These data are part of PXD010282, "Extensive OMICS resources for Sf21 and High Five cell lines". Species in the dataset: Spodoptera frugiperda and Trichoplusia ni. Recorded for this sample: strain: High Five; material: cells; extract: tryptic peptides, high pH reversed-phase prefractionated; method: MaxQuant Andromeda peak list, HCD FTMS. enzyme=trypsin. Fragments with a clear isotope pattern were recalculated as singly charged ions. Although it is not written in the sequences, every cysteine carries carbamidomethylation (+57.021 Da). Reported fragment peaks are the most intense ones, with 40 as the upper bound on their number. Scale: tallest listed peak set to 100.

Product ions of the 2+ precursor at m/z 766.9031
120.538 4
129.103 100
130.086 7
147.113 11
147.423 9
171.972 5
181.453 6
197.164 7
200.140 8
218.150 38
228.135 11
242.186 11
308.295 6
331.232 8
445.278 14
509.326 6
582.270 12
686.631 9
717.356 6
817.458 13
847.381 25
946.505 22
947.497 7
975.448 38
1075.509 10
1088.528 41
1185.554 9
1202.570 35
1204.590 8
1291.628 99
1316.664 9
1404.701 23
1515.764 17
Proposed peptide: KLSEEEMQLNIAK, 0.99
Mods: none; Formula: C65H113N17O23S; Calculated monoisotopic mass: 1531.7916 Da; Mass error: +0.0 ppm; Bond coverage: 11 of 12; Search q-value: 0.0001; Taxon: Trichoplusia ni; Neutral mass: 1531.792 Da
Assignments:
147.113,y1
218.150,y2
331.232,y3
445.278,y4
817.458,y7
946.505,y8
1204.590,y10
1291.628,y11
1404.701,y12
242.186,b2
847.381,b7
975.448,b8
1088.528,b9
1202.570,b10
129.103,y1-H2O
130.086,y1-NH3
200.140,y2-H2O
1185.554,b10-NH3
228.135,int LN